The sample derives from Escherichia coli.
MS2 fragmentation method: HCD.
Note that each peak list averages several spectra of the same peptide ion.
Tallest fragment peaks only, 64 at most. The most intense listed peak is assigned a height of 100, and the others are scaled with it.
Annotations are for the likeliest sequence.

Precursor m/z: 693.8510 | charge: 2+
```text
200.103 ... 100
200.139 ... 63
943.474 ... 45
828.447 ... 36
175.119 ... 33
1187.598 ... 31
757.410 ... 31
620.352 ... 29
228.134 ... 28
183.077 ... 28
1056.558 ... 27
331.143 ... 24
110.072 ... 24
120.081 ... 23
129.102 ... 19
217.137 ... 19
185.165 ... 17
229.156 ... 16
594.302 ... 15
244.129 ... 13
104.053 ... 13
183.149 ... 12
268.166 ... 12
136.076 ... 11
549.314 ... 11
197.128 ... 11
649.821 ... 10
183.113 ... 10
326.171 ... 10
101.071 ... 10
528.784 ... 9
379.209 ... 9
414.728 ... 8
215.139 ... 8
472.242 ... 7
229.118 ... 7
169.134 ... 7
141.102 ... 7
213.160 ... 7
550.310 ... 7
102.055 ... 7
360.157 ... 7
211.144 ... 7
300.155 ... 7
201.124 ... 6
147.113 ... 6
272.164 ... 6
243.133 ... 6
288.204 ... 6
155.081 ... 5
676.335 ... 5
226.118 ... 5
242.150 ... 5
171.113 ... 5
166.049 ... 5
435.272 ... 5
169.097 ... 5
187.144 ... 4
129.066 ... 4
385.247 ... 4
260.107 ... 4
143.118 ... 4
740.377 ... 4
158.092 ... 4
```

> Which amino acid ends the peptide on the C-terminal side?
Arginine, i.e. R.

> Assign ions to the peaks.
y1+ +R at 175.119; y2+ +L at 288.204; y3+ +F at 435.272; y4+ +N at 549.314; y5+ +A at 620.352; y6+ +H at 757.410; y6++ at 379.209; y7+ +A at 828.447; y7++ at 414.728; y8+ +D at 943.474; y8++ at 472.242; y9+ +L at 1056.558; y9++ at 528.784; y10+ +M at 1187.598; y10++ at 594.302; b2+ +AQ at 200.103; b3+ +M at 331.143; y1-NH3+ at 158.092; y6-NH3+ at 740.377; y11-NH3++ at 649.821; b2-NH3+ at 183.077; internal-LD-CO at 201.124; internal-LD at 229.118; internal-QM at 260.107; internal-LDA at 300.155; internal-MLD at 360.157; imm. Q at 101.071; imm. M at 104.053; imm. H at 110.072; imm. F at 120.081; y4+ 13C at 550.310

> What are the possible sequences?
1. AQMLDAHANFLR (prob. 99%)

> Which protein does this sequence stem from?
Peptidoglycan-associated lipoprotein (pal, P0A912), residues 85 to 96.

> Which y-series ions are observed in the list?
y1, y2, y3, y4, y5, y6, y7, y8, y9 and y10.